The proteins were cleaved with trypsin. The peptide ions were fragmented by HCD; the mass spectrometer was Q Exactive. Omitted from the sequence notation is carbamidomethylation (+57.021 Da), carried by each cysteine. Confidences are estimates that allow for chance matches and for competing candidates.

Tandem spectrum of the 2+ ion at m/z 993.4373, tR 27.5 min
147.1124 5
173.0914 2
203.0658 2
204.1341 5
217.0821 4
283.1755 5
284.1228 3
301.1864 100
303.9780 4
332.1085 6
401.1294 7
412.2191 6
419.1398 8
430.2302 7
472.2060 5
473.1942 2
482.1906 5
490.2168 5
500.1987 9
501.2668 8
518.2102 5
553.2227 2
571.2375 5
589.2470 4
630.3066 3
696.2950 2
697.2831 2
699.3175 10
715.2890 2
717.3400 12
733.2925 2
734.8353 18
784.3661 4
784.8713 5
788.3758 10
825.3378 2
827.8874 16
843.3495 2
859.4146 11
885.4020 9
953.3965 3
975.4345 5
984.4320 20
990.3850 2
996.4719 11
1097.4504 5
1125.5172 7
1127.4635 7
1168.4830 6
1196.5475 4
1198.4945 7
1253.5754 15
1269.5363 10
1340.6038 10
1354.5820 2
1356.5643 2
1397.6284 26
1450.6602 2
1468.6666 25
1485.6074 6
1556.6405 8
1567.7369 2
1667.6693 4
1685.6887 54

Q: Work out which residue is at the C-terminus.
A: It is lysine (K).

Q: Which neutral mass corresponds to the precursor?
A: Neutral mass: 1984.860 Da; formula: (m/z − 1.00728) × 2.

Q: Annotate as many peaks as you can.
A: 147.1124 -> y1; 204.1341 -> y2; 301.1864 -> y3; 430.2302 -> y4; 501.2668 -> y5; 630.3066 -> y6; 717.3400 -> y7; 788.3758 -> y8; 859.4146 -> y9; 996.4719 -> y10; 1125.5172 -> y11; 1196.5475 -> y12; 1253.5754 -> y13; 1340.6038 -> y14; 1397.6284 -> y15; 699.3175 -> y15^2+; 1468.6666 -> y16; 734.8353 -> y16^2+; 1567.7369 -> y17; 784.3661 -> y17^2+; 827.8874 -> y18^2+; 885.4020 -> y19^2+; 217.0821 -> b2; 332.1085 -> b3; 419.1398 -> b4; 518.2102 -> b5; 589.2470 -> b6; 733.2925 -> b8; 1127.4635 -> b12; 1198.4945 -> b13; 1269.5363 -> b14; 1356.5643 -> b15; 1485.6074 -> b16; 1556.6405 -> b17; 1685.6887 -> b18; 843.3495 -> b18^2+; 283.1755 -> y3-H2O; 412.2191 -> y4-H2O; 1450.6602 -> y16-H2O; 401.1294 -> b4-H2O; 500.1987 -> b5-H2O; 571.2375 -> b6-H2O; 715.2890 -> b8-H2O; 1667.6693 -> b18-H2O; 490.2168 -> a5; 984.4320 -> prec-H2O^2+; 203.0658 -> int. DS; 284.1228 -> int. EPG; 784.8713 -> y17^2+ M+1

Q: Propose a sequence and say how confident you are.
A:
1. SEDSVAGSGAEHAASEAEPGK | 99%

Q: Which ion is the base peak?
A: Peak m/z 301.1864 -> y3: the last 3 residues (PGK), charge 1+.

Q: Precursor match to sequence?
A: The m/z should be 993.4378 in theory, so the error is -0.5 ppm.